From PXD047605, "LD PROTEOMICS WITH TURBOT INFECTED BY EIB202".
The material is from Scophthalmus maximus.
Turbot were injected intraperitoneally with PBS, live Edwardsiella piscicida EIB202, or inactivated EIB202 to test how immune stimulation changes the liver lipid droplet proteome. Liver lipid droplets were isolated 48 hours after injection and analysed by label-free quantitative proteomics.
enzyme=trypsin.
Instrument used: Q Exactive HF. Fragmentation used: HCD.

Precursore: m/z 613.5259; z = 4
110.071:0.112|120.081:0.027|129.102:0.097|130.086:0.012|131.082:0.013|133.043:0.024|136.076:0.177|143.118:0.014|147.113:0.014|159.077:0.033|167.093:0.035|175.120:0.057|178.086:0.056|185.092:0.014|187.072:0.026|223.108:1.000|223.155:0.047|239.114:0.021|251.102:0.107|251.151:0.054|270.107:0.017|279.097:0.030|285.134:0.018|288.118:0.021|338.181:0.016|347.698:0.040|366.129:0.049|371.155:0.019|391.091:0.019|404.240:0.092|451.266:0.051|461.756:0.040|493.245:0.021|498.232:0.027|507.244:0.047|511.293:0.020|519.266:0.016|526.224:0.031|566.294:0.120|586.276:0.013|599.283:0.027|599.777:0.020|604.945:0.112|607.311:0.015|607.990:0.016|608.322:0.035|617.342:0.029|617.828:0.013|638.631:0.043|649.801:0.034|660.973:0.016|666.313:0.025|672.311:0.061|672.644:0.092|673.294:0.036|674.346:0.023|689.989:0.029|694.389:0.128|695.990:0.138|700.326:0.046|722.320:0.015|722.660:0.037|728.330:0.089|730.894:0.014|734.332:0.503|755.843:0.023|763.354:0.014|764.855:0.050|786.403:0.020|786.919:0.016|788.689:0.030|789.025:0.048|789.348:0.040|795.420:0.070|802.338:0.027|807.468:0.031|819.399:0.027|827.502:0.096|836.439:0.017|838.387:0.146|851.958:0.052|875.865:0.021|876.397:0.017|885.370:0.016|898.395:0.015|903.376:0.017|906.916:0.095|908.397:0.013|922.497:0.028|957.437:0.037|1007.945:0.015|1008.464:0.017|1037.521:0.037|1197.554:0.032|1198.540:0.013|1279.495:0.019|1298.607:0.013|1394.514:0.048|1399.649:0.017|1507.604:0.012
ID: SYDATTHFETTC(+57.02)DDIKDIYR
Certainty: 99%
Molecular formula: C105H155N27O39S; Monoisotopic mass: 2450.0696 Da; Precursor error: +2.0 ppm; Share of listed intensity explained: 72%; Bonds covered: 19 of 19; Protein match: Rab GDP dissociation inhibitor (LOC118300425, A0A8D3C1X4); Position in protein: 435-454; Taxon: Scophthalmus maximus; Order taken from the database: none
Annotation: H immonium at 110.071; F immonium at 120.081; C(cam) immonium at 133.043; Y immonium at 136.076; internal DA-CO at 159.077; y_1 at 175.120; internal DA at 187.072; a_2 at 223.108; internal TH at 239.114; b_2 at 251.102; internal DAT-H2O at 270.107; internal YD at 279.097; internal HF at 285.134; internal DAT at 288.118; y_2 at 338.181; y_5 2+ at 347.698; b_3 at 366.129; internal C(+57.02)DD at 391.091; y_6 2+ at 404.240; y_3 at 451.266; y_7 2+ at 461.756; y_8 2+ at 519.266; y_4 at 566.294; y_9 2+ at 599.283; y_14 3+ at 604.945; y_15 3+ at 638.631; y_10 2+ at 649.801; y_16 3+ at 672.311; y_16 3+ isotope at 672.644; y_5 at 694.389; y_17 3+ at 695.990; y_11 2+ at 700.326; y_18 3+ at 734.332; y_12-H2O 2+ at 755.843; y_12 2+ at 764.855; y_19 3+ at 788.689; y_19 3+ isotope at 789.025; y_6 at 807.468; y_13 2+ at 838.387; y_14-NH3 2+ at 898.395; y_14 2+ at 906.916; y_7 at 922.497; y_15 2+ at 957.437; y_8 at 1037.521; y_9 at 1197.554; y_10 at 1298.607; y_11 at 1399.649